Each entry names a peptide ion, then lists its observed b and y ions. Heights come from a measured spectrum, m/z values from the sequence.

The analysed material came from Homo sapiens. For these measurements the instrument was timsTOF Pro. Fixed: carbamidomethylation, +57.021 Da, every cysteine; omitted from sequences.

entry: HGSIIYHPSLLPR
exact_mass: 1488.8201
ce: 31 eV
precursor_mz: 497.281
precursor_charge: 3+
#mz	abundance	assignment
282.120	422	b3
385.256	985	y3
395.204	936	b4
498.340	380	y4
508.288	915	b5
585.372	739	y5
671.351	999	b6
676.888	528	y12²⁺
682.425	929	y6
808.410	373	b7
819.484	450	y7
982.547	492	y8

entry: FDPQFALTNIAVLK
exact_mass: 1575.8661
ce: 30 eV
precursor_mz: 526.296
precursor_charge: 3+
#mz	abundance	assignment
260.197	715	y2
263.103	784	b2
379.742	999	y7²⁺
430.302	436	y4
488.214	171	b4
543.386	715	y5
635.282	436	b5
657.429	367	y6
657.893	557	y12²⁺
706.320	594	b6
758.477	519	y7
819.404	133	b7
871.561	247	y8
942.598	209	y9
1089.667	247	y10
1147.578	145	b10

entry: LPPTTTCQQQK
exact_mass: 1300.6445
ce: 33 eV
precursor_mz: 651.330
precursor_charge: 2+
#mz	abundance	assignment
211.144	237	b2
275.171	304	y2
403.230	274	y3
409.245	330	b4
531.289	80	y4
611.340	152	b6
691.319	61	y5
771.371	208	b7
792.367	144	y6
893.415	354	y7
899.429	136	b8
994.462	298	y8
1027.488	136	b9
1091.515	999	y9
1188.568	120	y10

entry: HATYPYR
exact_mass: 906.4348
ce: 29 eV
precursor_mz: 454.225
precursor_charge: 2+
#mz	abundance	assignment
310.151	983	b3
435.235	751	y3
473.214	232	b4
598.298	839	y4
699.346	999	y5
770.383	783	y6

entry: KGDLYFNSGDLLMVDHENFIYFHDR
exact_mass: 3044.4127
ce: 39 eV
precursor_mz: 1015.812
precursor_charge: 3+
#mz	abundance	assignment
427.205	558	y3
574.273	515	y4
577.298	683	b5
662.333	873	b12²⁺
689.320	988	y10²⁺
737.337	631	y5
777.387	999	b14²⁺
838.409	389	b7
850.421	936	y6
1098.507	799	b19²⁺
1111.532	442	y8
1236.581	862	b21²⁺
1240.575	799	y9
1378.644	789	b23²⁺

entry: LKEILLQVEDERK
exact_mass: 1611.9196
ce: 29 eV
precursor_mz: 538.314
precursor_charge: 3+
#mz	abundance	assignment
242.186	381	b2
299.202	489	b5²⁺
371.229	258	b3
419.773	994	b7²⁺
432.257	978	y3
452.230	650	y7²⁺
469.308	537	b8²⁺
484.313	403	b4
508.772	865	y8²⁺
547.283	129	y4
565.314	376	y9²⁺
597.397	585	b5
621.856	370	y10²⁺
676.326	999	y5
686.378	553	y11²⁺
710.481	790	b6
750.425	494	y12²⁺
775.394	403	y6
838.540	252	b7
903.453	752	y7
1016.537	236	y8
1129.621	483	y9
1242.705	140	y10

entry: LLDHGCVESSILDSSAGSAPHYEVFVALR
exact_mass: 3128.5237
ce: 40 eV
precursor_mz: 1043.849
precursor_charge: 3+
#mz	abundance	assignment
479.261	484	b4
615.835	69	y10²⁺
696.313	453	b6
807.377	822	b15²⁺
833.488	446	y7
845.931	999	y16²⁺
996.551	284	y8
1067.497	722	b21²⁺
1098.488	361	b10
1168.082	784	y22²⁺
1230.663	484	y10
1324.657	538	b12
1439.683	307	b13
1603.823	315	y15

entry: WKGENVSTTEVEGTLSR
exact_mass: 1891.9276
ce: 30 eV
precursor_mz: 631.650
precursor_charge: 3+
#mz	abundance	assignment
262.151	500	y2
375.235	481	y3
381.211	588	y7²⁺
476.283	430	y4
501.246	336	b4
533.304	663	y5
566.767	588	b10²⁺
615.289	705	b5
616.301	322	b11²⁺
662.347	999	y6
714.357	406	b6
761.415	728	y7
801.389	373	b7
853.931	495	y16²⁺
890.458	420	y8
902.437	355	b8
991.505	275	y9
1003.484	467	b9
1092.553	252	y10
1132.527	191	b10
1179.585	205	y11

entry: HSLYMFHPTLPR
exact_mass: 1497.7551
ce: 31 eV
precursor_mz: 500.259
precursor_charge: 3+
#mz	abundance	assignment
225.098	505	b2
272.172	505	y2
338.182	764	b3
385.256	448	y3
486.303	598	y4
501.246	417	b4
583.356	999	y5
614.303	363	b10²⁺
632.286	251	b5
720.415	359	y6
779.354	336	b6
867.484	228	y7
916.413	548	b7
998.524	177	y8
1161.587	594	y9

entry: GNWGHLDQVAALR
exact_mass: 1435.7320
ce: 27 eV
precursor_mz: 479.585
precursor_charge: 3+
#mz	abundance	assignment
359.240	438	y3
430.277	999	y4
511.791	42	y9²⁺
529.346	400	y5
540.301	599	y10²⁺
633.341	325	y11²⁺
657.404	471	y6
665.315	203	b6
772.431	811	y7
780.342	382	b7
885.515	42	y8
908.401	189	b8
1007.469	405	b9
1079.596	226	y10